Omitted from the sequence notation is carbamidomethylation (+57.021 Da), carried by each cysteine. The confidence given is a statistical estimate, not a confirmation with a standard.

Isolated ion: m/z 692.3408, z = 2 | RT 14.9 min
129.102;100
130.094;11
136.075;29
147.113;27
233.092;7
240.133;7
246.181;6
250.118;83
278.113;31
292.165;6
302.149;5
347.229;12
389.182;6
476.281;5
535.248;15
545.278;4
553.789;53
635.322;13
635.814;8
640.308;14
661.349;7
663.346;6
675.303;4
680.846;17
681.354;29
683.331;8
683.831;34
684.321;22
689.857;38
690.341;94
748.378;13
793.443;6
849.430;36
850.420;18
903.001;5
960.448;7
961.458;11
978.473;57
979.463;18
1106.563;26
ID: NYKETSGQETVK
Certainty: confident
Other contenders: none close
Modified residues: none; Formula: C58H94N16O23; Precursor error: -0.5 ppm; Bonds covered: 9 of 11; Order not shown by the fragments: G7-E9
Peak labels: 147.113 (y1), 246.181 (y2), 347.229 (y3), 661.349 (y6), 748.378 (y7), 849.430 (y8), 978.473 (y9), 1106.563 (y10), 553.789 (y10++), 635.322 (y11++), 278.113 (b2), 535.248 (b4), 129.102 (y1-H2O), 960.448 (y9-H2O), 961.458 (y9-NH3), 545.278 (y10-NH3++), 389.182 (b3-NH3), 250.118 (a2), 683.331 (parent-H2O++), 683.831 (parent-NH3++), 292.165 (int YK), 136.075 (imm. Y)

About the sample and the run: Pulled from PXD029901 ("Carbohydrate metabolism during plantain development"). Material from Musa AAB Group was analysed. Lyophilized fruit pulp; phenol extraction with ammonium acetate precipitation; 20 µg protein trypsin digested, C18 spin column cleanup; Ultimate 3000 UPLC with Q Exactive Orbitrap; label-free quantification in Progenesis with Mascot search. Sample conditions: material: fruit pulp; extract: phenol extraction, ammonium acetate precipitation, tryptic digest. Proteins were proteolysed with trypsin. Which instrument? Q Exactive.